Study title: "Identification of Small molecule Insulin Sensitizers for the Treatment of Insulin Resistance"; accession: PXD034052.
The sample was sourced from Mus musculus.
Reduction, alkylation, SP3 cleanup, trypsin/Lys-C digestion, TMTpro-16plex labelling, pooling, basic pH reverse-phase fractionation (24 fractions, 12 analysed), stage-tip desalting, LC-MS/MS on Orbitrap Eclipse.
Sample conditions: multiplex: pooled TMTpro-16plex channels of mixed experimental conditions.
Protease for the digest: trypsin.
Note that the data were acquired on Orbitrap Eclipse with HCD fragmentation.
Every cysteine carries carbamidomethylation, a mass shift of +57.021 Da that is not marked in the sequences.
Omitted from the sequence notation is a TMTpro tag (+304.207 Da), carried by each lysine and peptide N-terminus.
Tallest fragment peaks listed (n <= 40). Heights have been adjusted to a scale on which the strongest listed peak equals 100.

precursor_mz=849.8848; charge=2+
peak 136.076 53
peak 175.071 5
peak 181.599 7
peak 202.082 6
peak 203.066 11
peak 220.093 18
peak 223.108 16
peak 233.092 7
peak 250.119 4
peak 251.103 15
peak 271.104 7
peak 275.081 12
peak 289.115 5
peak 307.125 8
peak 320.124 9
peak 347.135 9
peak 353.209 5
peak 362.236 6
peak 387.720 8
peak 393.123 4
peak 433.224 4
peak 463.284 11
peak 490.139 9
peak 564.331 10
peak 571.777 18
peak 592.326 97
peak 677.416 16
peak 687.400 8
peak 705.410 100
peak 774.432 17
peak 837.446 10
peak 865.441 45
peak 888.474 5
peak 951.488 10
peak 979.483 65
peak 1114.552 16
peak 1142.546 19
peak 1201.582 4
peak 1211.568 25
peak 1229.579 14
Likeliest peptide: GTEICNYSYSSN (confidence 0.99)
PTMs: only the fixed ones | Theoretical neutral mass: 1697.7528 Da | Mass error: +1.3 ppm | Explained intensity: 85% | Bonds covered: 10 of 11 | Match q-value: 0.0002 | Species: Mus musculus | Cleavage: one end was not made by the enzyme
Assigned peaks:
705.410	b4
592.326	b3
979.483	b6
136.076	Imm-Y
865.441	b5
1211.568	b8-H2O
1142.546	b7
220.093	y2
677.416	a4
1114.552	a7
223.108	internal-YS-CO
251.103	internal-YS
1229.579	b8
275.081	internal-CN
463.284	b2
203.066	y2-NH3
837.446	a5
564.331	a3
951.488	a6
687.400	b4-H2O
307.125	y3
233.092	internal-YS-H2O
362.236	b1
202.082	y2-H2O
289.115	y3-H2O
175.071	internal-SS
1201.582	a8